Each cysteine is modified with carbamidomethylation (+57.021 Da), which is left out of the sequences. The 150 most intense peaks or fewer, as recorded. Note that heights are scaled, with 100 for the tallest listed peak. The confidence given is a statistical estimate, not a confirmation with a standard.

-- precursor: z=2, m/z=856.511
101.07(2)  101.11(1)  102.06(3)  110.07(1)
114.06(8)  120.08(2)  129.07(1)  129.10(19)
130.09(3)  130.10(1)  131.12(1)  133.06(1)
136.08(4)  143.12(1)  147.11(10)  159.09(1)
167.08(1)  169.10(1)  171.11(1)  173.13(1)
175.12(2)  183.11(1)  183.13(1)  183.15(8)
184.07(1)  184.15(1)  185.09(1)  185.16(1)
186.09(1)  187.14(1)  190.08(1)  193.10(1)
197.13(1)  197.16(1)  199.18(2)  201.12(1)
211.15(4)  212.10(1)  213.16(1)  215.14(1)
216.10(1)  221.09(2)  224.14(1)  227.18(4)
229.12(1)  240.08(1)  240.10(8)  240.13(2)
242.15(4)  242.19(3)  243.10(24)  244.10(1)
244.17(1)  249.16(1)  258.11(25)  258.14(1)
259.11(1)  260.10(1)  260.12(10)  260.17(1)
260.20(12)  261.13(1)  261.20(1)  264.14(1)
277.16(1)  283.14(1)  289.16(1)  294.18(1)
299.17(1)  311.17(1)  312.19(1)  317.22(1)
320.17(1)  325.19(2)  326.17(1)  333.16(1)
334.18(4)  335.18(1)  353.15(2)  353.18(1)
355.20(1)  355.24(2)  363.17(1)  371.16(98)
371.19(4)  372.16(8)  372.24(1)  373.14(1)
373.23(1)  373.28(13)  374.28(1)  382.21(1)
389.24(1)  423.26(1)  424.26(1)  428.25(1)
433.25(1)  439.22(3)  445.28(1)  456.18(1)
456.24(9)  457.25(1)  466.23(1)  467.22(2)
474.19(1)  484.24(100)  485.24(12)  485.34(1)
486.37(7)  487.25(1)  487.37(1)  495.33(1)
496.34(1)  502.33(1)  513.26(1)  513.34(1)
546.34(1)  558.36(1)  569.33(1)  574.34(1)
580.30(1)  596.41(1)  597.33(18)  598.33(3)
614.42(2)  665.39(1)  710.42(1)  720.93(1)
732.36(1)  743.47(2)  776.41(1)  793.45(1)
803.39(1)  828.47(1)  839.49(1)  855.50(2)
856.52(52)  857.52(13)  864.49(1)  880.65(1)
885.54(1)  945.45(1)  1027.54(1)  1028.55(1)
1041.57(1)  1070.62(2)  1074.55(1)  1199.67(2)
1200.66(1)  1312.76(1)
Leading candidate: TGIKIEGQDVILQGIK
ID confidence: 0.90
Calculated monoisotopic mass: 1710.9880 Da
Backbone bonds with an ion: 11 of 15
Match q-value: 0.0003
Peak assignments:
147.11: y1 +K
260.20: y2 +I
317.22: y3 +G
445.28: y4 +Q
558.36: y5 +L
885.54: y8 +DVI
1070.62: y10 +GQ
1199.67: y11 +E
1312.76: y12 +I
720.93: y13^2 +K
513.34: b5
1041.57: b10
129.10: y1-H2O
130.09: y1-NH3
242.19: y2-H2O
428.25: y4-NH3
495.33: b5-H2O
244.17: a3
101.07: Q immonium
101.11: K immonium
102.06: E immonium
130.10: y1-H2O isotope
261.20: y2 isotope

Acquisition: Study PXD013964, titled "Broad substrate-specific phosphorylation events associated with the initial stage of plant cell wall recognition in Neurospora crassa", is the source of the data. The sample is from Neurospora crassa. Sample conditions: strain: FGSC 2489; genotype: wild type; medium: Vogel's salts, pre-grown on 2% sucrose; treatment: D-xylose; dose: 2 mM; time: 2 minute. Proteins were digested with trypsin. Acquired on Q Exactive.